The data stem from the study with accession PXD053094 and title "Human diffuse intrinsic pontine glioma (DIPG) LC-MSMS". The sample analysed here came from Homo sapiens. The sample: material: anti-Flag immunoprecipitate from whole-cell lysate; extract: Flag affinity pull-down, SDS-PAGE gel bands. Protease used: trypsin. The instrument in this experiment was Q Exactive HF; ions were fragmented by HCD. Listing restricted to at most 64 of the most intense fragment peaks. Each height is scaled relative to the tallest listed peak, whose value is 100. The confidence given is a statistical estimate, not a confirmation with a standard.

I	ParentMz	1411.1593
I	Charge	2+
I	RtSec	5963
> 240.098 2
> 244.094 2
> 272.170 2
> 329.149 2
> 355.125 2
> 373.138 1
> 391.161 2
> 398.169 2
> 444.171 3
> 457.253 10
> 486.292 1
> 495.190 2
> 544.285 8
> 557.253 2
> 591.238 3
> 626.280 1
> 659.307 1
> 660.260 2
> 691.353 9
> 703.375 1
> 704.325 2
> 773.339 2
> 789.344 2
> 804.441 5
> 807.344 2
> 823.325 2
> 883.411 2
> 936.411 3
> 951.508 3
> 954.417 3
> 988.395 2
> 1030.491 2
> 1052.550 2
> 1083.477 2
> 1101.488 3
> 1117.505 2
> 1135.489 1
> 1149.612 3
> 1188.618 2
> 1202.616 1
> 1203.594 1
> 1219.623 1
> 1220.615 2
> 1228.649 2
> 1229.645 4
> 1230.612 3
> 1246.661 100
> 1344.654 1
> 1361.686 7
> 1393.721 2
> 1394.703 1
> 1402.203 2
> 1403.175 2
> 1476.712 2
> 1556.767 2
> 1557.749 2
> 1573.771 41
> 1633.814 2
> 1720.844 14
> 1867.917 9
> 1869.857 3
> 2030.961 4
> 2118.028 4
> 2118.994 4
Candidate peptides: {"IAEQDFSYFFPDDPPTFIFSPANR": "secure"}
Molecular formula: C134H181N29O39; Intensity explained: 82%; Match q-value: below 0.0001; From protein: Bromodomain adjacent to zinc finger domain protein 1A (BAZ1A, Q9NRL2); Taxon: Homo sapiens; Residues the ladder does not order: I1-D5, P21-R24
Assigned peaks: int QD (244.094); int AEQ (329.149); int EQD-H2O (355.125); int EQD (373.138); int QDF (391.161); int FSY (398.169); int AEQD (444.171); y4 (457.253); y5 (544.285); b5 (557.253); y6 (691.353); b6 (704.325); b7-H2O (773.339); y7 (804.441); b8-H2O (936.411); y8 (951.508); b8 (954.417); y9 (1052.550); b9-H2O (1083.477); b9 (1101.488); y10 (1149.612); y11-H2O (1228.649); y11-NH3 (1229.645); y11 (1246.661); y12-NH3 (1344.654); y12 (1361.686); y13 (1476.712); y14 (1573.771); y15 (1720.844); y16 (1867.917); y17 (2030.961); y18 (2118.028)